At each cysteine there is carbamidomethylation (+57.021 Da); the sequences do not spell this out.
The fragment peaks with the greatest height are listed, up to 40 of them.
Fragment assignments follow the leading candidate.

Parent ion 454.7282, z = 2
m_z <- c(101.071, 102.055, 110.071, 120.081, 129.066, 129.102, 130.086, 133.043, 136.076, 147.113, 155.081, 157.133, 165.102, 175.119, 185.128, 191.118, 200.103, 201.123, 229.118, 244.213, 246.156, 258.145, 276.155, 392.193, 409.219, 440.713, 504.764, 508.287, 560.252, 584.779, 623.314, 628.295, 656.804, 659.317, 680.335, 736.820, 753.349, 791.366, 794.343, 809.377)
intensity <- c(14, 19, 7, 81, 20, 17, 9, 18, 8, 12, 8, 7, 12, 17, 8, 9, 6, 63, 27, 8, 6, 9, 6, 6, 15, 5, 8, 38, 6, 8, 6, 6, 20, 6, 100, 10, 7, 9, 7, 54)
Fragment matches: y1 +R 175.12, y2 +A 246.16, y3 +Y 409.22, y4 +V 508.29, y5 +D 623.31, y6 +G 680.34, y7 +E 809.38, b2 +VE 229.12, y3-NH3 392.19, y7-H2O 791.37, a2 201.12, a3 258.15, Imm-E 102.06, Imm-Y 136.08
Best match: VEGDVYAR
Probability: 0.99
Other possibilities: none
Modifications: none; Chemical formula: C39H61N11O14; Precursor error: +2.1 ppm; Matched intensity: 54%; Source protein: V-type proton ATPase subunit a (EHI_074020, C4M2Z1); Organism: Entamoeba histolytica; Order taken from the database: none

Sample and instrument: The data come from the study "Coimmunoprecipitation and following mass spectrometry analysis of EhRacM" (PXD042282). Sample species: Entamoeba histolytica HM-1:IMSS. The sample: strain: HM-1:IMSS; material: trophozoites; genotype: empty vector (pEhEx-HA mock); treatment: DSP crosslinking; medium: BIS medium; extract: anti-HA co-immunoprecipitation eluate. The digest was prepared with trypsin. Mass spectrometer used: Orbitrap Fusion Lumos.